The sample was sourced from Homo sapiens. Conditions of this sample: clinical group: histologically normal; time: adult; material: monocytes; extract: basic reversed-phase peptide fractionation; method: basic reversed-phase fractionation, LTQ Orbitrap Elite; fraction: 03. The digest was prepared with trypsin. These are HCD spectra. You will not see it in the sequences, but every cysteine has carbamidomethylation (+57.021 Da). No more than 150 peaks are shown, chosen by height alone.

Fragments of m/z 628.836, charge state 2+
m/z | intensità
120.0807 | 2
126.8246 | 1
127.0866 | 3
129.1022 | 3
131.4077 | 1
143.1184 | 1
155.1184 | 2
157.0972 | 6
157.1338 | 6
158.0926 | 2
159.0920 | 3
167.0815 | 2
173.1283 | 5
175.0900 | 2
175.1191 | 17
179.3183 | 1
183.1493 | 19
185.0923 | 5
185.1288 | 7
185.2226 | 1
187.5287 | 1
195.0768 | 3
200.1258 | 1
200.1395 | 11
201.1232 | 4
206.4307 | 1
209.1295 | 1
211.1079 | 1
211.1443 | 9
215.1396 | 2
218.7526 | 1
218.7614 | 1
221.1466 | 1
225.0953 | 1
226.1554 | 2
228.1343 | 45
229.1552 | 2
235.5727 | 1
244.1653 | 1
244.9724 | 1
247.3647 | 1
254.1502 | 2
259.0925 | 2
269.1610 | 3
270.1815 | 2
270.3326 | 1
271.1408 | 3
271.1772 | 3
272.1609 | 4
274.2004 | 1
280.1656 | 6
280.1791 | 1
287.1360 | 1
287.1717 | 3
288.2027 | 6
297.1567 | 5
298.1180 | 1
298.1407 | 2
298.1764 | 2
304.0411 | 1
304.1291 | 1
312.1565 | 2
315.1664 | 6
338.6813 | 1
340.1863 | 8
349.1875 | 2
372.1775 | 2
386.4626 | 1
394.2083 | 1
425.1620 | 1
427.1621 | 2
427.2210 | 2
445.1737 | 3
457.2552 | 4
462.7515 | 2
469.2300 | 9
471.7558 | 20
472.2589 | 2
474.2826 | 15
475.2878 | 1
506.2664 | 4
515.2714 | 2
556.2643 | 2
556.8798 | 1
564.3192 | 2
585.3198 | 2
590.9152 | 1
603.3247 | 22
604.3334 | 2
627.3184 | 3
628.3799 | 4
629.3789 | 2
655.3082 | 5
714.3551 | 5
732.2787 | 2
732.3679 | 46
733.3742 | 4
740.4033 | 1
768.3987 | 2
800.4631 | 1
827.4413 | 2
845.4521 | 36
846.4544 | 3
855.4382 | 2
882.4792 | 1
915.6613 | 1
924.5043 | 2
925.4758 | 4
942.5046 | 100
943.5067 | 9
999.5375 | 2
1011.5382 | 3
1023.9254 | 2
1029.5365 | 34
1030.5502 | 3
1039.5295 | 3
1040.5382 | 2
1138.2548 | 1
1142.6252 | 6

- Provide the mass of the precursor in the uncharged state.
  1255.657 Da, found by subtracting 1.00728 from the m/z and multiplying the difference by 2.

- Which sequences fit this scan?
  [+43.0058]-ALSPLEEWLR (99%)

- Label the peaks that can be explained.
  157.0972 [int. SP-CO] | 158.0926 [y1-NH3] | 159.0920 [immonium W] | 167.0815 [int. SP-H2O] | 173.1283 [int. LS-CO] | 175.1191 [y1] | 183.1493 [int. PL-CO] | 185.0923 [int. SP] | 200.1395 [a2] | 201.1232 [int. LS] | 211.1443 [int. PL] | 228.1343 [b2] | 259.0925 [int. EE] | 271.1772 [y2-NH3] | 280.1656 [int. LSP-H2O] | 287.1717 [a3] | 288.2027 [y2] | 297.1567 [b3-H2O] | 298.1764 [int. LSP] | 315.1664 [b3] | 340.1863 [int. PLE] | 372.1775 [int. LEE] | 394.2083 [b4-H2O] | 427.1621 [int. EEW-H2O] | 427.2210 [int. SPLE] | 445.1737 [int. EEW] | 457.2552 [y3-NH3] | 462.7515 [y7-H2O++] | 469.2300 [int. PLEE] | 471.7558 [y7++] | 472.2589 [y7++ isotope] | 474.2826 [y3] | 475.2878 [y3 isotope] | 506.2664 [y8-H2O++] | 515.2714 [y8++] | 585.3198 [y4-H2O] | 603.3247 [y4] | 604.3334 [y4 isotope] | 655.3082 [int. PLEEW] | 714.3551 [y5-H2O] | 732.3679 [y5] | 733.3742 [y5 isotope] | 827.4413 [y6-H2O] | 845.4521 [y6] | 846.4544 [y6 isotope] | 925.4758 [y7-NH3] | 942.5046 [y7] | 943.5067 [y7 isotope] | 1029.5365 [y8] | 1142.6252 [y9]

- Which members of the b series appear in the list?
  b2 and b3.

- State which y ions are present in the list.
  y1, y2, y3, y4, y5, y6, y7, y8 and y9.

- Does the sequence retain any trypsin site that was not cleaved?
  No, none.

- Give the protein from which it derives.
  Valine--tRNA ligase (VARS1, P26640), residues 138 to 147.